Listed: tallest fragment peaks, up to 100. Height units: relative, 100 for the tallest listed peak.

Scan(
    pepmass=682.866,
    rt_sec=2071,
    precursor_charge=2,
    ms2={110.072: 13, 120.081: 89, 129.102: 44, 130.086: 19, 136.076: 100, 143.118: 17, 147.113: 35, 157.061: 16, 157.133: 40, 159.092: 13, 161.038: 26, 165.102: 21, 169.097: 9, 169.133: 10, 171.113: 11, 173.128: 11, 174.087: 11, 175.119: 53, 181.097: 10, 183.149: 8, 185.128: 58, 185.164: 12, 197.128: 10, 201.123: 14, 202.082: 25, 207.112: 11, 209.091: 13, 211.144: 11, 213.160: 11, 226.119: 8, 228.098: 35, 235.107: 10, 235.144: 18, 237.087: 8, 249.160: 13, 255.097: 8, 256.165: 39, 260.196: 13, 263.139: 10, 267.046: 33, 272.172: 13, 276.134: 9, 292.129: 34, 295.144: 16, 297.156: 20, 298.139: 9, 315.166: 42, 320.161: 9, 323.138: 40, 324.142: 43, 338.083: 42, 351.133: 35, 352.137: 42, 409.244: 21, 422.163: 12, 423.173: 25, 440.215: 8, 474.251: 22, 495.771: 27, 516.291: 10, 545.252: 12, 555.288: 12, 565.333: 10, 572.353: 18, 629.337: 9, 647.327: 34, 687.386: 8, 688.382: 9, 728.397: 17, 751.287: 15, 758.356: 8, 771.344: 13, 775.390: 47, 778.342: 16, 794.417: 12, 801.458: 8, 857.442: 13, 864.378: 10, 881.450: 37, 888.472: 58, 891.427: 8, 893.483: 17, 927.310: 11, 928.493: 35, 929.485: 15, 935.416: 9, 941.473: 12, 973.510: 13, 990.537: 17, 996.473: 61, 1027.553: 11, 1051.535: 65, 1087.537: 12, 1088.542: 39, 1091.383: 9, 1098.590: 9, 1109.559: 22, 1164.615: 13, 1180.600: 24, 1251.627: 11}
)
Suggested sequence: IAAIDSLNQYTR
Confidence: 0.99
Modified residues: none; Chemical formula: C59H97N17O20; Calculated monoisotopic mass: 1363.7096 Da; Matched intensity: 24%; Bond coverage: 7 of 11; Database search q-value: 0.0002; Source protein: Kynurenine--oxoglutarate transaminase 3 (KYAT3, Q6YP21); Taxon: Homo sapiens; Observed mass: 1363.717 Da
Fragment ions: imm Y at 136.076; y8 at 996.473; b2 at 185.128; y1 at 175.119; internal-SLN at 315.166; a2 at 157.133; b3 at 256.165; y7 at 881.450; y10 at 1180.600; y9 at 1109.559; internal-SLN-H2O at 297.156; y9²⁺ at 555.288; y6 at 794.417; y11 at 1251.627

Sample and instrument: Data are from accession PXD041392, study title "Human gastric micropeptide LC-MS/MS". Organism(s): Homo sapiens. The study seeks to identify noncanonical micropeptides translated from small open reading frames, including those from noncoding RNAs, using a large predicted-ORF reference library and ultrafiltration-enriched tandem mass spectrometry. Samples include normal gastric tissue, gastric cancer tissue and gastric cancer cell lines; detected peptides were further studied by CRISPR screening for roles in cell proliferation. Experimental condition: extract: 3-10 kDa ultrafiltration fraction. The proteins had been digested by trypsin. Recorded with HCD fragmentation (instrument: Orbitrap Fusion Lumos).